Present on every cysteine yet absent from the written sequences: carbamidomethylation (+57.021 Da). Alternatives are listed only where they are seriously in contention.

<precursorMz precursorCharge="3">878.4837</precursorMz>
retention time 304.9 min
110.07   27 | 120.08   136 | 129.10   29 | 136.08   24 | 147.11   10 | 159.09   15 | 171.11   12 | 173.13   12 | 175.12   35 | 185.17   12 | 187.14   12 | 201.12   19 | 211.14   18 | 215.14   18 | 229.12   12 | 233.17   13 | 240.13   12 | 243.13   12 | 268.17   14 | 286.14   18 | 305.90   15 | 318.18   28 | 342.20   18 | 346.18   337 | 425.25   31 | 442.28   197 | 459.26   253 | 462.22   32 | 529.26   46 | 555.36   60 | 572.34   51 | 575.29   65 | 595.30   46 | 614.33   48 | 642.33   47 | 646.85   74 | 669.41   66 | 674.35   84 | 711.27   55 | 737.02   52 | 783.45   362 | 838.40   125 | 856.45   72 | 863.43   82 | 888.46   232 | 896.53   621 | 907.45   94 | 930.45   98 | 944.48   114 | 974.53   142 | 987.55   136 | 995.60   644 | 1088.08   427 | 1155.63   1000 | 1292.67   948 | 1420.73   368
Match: (fo)-GLFLIDKEGVLQHCVINNLPLGR, 0.60
Precursor neutral mass: 2632.429 Da
Matched peaks:
110.07   27 (Imm-H) | 120.08   136 (Imm-F) | 129.10   29 (?) | 136.08   24 (?) | 147.11   10 (?) | 159.09   15 (?) | 171.11   12 (a2) | 173.13   12 (?) | 175.12   35 (y1) | 185.17   12 (?) | 187.14   12 (?) | 201.12   19 (internal-ID-CO) | 211.14   18 (internal-LP) | 215.14   18 (?) | 229.12   12 (internal-ID) | 233.17   13 (?) | 240.13   12 (?) | 243.13   12 (?) | 268.17   14 (internal-PLG) | 286.14   18 (internal-EGV) | 305.90   15 (?) | 318.18   28 (a3) | 342.20   18 (internal-LID) | 346.18   337 (b3) | 425.25   31 (y4-NH3) | 442.28   197 (y4) | 459.26   253 (b4) | 462.22   32 (?) | 529.26   46 (?) | 555.36   60 (y5) | 572.34   51 (b5) | 575.29   65 (?) | 595.30   46 (?) | 614.33   48 (?) | 642.33   47 (?) | 646.85   74 (y11++) | 669.41   66 (y6) | 674.35   84 (?) | 711.27   55 (?) | 737.02   52 (?) | 783.45   362 (y7) | 838.40   125 (?) | 856.45   72 (?) | 863.43   82 (?) | 888.46   232 (?) | 896.53   621 (y8) | 907.45   94 (?) | 930.45   98 (?) | 944.48   114 (?) | 974.53   142 (?) | 987.55   136 (?) | 995.60   644 (y9) | 1088.08   427 (y19++) | 1155.63   1000 (y10) | 1292.67   948 (y11) | 1420.73   368 (y12)

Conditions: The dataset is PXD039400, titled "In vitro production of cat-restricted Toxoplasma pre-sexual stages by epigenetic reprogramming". Species listed for the study: Homo sapiens and Toxoplasma gondii RH. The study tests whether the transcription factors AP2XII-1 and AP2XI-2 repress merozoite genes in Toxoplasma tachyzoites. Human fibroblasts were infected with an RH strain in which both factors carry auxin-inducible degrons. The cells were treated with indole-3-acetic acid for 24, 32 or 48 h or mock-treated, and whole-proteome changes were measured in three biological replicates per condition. Proteolysis: trypsin. The peptides were measured on Q Exactive HF.